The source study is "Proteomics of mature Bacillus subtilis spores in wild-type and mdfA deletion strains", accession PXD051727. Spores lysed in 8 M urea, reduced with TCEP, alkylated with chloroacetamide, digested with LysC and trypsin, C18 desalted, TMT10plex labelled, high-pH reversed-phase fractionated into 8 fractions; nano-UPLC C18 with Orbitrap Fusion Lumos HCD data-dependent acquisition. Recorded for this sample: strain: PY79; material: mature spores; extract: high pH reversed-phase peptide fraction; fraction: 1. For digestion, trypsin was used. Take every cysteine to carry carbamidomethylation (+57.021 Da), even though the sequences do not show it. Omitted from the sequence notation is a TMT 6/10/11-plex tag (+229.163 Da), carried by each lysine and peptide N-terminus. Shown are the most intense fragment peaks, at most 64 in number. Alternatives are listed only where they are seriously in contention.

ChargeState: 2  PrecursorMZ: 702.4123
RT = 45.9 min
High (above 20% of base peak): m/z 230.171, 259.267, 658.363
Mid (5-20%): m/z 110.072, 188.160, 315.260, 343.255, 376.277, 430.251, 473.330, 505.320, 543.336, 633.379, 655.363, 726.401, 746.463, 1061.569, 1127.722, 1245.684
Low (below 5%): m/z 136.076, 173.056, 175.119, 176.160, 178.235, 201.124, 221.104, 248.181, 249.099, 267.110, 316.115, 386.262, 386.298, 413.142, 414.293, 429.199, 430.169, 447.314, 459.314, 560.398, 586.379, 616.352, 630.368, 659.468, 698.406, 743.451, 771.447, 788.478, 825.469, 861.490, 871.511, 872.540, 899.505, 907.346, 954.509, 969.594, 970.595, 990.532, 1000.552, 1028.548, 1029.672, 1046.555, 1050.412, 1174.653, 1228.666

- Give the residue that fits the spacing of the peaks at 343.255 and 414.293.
  A gap of 71.038 fits alanine (A), residue mass 71.037.

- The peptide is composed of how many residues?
  Residues: 8.

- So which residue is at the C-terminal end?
  That is lysine (K).

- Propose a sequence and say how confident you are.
  LAEDIQEK, 99%

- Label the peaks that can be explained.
  376.277: y1
505.320: y2
633.379: y3
746.463: y4
861.490: y5
990.532: y6
1061.569: y7
343.255: b1
414.293: b2
543.336: b3
658.363: b4
771.447: b5
899.505: b6
1028.548: b7
616.352: y3-NH3
315.260: a1
386.298: a2
630.368: a4
743.451: a5
871.511: a6
1000.552: a7
316.115: internal AED
429.199: internal AEDI
230.171: tag ion

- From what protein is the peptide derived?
  UPF0478 protein YtxG (ytxG, P40779), residues 65 to 72.

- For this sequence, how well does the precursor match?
  The mass error is +1.9 ppm, as the calculated m/z is 702.4109.